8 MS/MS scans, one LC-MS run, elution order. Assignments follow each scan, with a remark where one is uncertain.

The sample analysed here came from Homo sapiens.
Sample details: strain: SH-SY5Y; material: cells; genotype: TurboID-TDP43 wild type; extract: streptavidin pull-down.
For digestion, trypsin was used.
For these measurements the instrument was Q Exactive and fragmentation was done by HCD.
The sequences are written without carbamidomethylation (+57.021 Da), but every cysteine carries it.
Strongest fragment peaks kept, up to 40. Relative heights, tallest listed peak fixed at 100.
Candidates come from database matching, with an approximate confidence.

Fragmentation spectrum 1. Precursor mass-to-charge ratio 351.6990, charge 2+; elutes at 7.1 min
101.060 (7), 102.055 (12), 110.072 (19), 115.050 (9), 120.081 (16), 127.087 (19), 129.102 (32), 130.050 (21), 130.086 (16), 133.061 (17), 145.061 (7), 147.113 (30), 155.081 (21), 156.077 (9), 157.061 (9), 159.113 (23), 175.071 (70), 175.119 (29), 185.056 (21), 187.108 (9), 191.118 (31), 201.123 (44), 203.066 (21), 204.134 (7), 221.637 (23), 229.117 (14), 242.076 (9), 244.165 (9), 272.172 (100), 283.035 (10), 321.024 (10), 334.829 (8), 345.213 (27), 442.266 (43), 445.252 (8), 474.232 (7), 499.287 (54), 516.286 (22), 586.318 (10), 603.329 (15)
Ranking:
  VSAAAQR, 0.75
Measured neutral mass: 701.383 Da
What each peak is:
- 175.119: y1
- 445.252: y4
- 516.286: y5
- 187.108: b2
- 159.113: a2

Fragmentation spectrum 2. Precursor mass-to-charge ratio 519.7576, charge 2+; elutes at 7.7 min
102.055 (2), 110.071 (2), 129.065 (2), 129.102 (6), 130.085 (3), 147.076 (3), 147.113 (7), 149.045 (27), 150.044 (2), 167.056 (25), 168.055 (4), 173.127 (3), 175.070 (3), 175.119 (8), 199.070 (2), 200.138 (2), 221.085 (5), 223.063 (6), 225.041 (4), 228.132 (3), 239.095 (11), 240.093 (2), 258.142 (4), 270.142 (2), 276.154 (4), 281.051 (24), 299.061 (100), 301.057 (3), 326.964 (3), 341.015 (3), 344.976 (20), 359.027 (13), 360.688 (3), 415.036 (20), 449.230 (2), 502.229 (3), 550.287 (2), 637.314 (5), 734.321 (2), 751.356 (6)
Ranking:
  SSLNSTSNTK, 0.90
Matched intensity: 12%
Bond coverage: 6 of 9
Protein: Zinc finger RNA-binding protein (ZFR, Q96KR1)
Protein positions: 475-484
Measured neutral mass: 1037.501 Da
Specificity: one end was not made by the enzyme
Order not shown by the fragments: S7-T9
What each peak is:
- 147.113: y1
- 449.230: y4
- 550.287: y5
- 637.314: y6
- 751.356: y7
- 175.070: b2
- 129.102: y1-H2O
- 130.085: y1-NH3
- 734.321: y7-NH3
- 270.142: b3-H2O
- 147.076: a2

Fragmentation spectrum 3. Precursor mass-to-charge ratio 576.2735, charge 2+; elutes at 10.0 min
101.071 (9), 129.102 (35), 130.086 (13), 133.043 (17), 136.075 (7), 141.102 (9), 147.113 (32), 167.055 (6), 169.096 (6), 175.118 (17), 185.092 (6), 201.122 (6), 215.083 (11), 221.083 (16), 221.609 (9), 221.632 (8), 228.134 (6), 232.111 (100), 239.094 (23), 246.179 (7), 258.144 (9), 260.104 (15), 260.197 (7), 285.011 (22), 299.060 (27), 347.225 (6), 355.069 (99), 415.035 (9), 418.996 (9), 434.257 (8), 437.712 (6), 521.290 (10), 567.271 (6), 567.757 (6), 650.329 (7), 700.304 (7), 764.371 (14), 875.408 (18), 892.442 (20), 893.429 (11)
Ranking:
  CVQNESSSLK, 0.99
Matched intensity: 52%
Bond coverage: 8 of 9
Protein: E3 SUMO-protein ligase RanBP2 (RANBP2, P49792)
Protein positions: 1791-1800
Measured neutral mass: 1150.532 Da
Specificity: one end was not made by the enzyme
Order not shown by the fragments: C1-V2
What each peak is:
- 147.113: y1
- 260.197: y2
- 347.225: y3
- 434.257: y4
- 521.290: y5
- 650.329: y6
- 764.371: y7
- 892.442: y8
- 260.104: b2
- 129.102: y1-H2O
- 130.086: y1-NH3
- 875.408: y8-NH3
- 437.712: y8-H2O 2+
- 133.043: a1
- 232.111: a2
- 567.271: parent-H2O 2+
- 567.757: parent-NH3 2+
- 201.122: internal-SL
- 228.134: internal-VQ
- 101.071: Q immonium

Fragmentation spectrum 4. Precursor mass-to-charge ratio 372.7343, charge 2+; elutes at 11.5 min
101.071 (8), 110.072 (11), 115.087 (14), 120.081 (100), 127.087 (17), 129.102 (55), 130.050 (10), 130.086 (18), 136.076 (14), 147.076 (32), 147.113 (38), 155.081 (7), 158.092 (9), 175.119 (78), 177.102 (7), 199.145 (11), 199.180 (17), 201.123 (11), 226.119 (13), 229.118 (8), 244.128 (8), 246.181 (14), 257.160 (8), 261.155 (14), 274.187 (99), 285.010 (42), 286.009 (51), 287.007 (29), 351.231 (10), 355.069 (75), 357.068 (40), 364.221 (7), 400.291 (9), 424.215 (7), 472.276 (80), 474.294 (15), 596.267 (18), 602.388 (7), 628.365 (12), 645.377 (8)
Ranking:
  KAAEVVK, 0.55
Measured neutral mass: 743.454 Da
What each peak is:
- 147.113: y1
- 246.181: y2
- 474.294: y4
- 129.102: y1-H2O
- 130.086: y1-NH3
- 364.221: parent-NH3 2+

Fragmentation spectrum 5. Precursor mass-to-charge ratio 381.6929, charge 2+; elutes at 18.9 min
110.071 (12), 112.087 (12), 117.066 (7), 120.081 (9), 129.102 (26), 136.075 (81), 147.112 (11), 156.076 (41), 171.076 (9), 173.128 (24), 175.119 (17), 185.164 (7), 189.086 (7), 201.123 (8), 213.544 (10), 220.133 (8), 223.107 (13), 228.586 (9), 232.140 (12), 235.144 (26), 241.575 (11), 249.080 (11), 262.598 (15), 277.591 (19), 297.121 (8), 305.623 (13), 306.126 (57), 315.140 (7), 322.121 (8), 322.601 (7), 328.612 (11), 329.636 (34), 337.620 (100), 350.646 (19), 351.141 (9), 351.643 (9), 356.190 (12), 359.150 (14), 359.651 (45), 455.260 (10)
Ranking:
  GSYVSIH, 0.40
Measured neutral mass: 761.371 Da
What each peak is:
- 156.076: y1
- 356.190: y3
- 455.260: y4
- 117.066: a2
- 110.071: H immonium
- 136.075: Y immonium

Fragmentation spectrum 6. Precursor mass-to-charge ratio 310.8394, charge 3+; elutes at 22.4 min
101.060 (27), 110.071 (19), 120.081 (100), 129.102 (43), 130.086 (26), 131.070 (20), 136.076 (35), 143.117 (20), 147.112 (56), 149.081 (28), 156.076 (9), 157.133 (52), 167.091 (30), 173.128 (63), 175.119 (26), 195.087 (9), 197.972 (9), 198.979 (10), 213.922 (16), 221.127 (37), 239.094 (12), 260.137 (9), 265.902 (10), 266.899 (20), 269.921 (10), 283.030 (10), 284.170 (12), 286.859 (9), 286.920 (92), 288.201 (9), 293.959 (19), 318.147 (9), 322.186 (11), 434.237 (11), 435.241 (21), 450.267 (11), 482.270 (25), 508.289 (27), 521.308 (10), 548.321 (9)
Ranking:
  TFSIPTHK, 0.50
Measured neutral mass: 929.496 Da
What each peak is:
- 147.112: y1
- 284.170: y2
- 482.270: y4
- 129.102: y1-H2O
- 130.086: y1-NH3
- 318.147: b3-H2O
- 221.127: a2
- 110.071: H immonium
- 120.081: F immonium

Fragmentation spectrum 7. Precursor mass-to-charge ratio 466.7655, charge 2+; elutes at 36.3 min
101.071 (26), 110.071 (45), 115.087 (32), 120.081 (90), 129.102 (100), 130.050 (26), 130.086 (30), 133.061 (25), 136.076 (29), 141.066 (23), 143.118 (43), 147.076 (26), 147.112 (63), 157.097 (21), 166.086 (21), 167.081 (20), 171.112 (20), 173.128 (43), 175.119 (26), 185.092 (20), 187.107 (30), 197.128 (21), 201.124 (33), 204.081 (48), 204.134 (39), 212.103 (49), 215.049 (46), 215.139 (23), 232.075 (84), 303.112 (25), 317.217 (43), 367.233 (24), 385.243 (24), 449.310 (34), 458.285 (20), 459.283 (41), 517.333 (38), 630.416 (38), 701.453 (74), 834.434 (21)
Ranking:
  ACAISILGK, 0.99
Matched intensity: 43%
Bond coverage: 6 of 8
Protein: L-lactate dehydrogenase B chain (LDHB, P07195)
Protein positions: 35-43
Measured neutral mass: 931.516 Da
Specificity: one end was not made by the enzyme
Order not shown by the fragments: A1-C2, S5-I6
What each peak is:
- 147.112: y1
- 204.134: y2
- 317.217: y3
- 517.333: y5
- 630.416: y6
- 701.453: y7
- 232.075: b2
- 303.112: b3
- 129.102: y1-H2O
- 130.086: y1-NH3
- 187.107: y2-NH3
- 204.081: a2
- 385.243: internal-AISI

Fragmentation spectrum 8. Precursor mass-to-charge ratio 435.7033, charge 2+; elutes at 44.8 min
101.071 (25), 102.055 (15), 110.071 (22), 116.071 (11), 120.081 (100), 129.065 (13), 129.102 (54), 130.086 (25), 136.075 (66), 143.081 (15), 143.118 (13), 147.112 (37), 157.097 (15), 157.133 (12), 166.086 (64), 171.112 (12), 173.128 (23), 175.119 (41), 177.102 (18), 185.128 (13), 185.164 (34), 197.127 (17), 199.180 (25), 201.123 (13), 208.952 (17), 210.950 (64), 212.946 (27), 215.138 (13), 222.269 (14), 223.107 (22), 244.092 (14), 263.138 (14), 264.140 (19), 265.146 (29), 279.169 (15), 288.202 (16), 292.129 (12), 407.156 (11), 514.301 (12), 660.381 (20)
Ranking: unidentified
Measured neutral mass: 869.392 Da